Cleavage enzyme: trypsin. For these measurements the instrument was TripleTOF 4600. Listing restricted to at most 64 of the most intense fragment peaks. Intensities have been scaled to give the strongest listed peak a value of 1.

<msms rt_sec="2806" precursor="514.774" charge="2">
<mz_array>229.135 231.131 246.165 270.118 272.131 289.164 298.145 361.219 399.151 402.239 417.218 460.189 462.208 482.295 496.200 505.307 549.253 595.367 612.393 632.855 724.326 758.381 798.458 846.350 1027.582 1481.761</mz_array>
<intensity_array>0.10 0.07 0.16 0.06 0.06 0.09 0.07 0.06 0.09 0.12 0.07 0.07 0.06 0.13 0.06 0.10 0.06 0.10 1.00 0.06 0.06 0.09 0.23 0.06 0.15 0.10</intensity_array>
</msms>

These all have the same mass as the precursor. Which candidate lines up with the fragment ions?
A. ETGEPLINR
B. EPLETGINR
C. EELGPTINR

The answer is ETGEPLINR, option A. Matched b and y ions stand at 4 for A, 2 for B and 2 for C.

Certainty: 0.99
Peaks accounted for: {"289.16": "y2", "402.24": "y3", "612.39": "y5", "798.46": "y7", "272.13": "y2-NH3", "595.37": "y5-NH3", "399.15": "b4-H2O", "496.20": "b5-H2O"}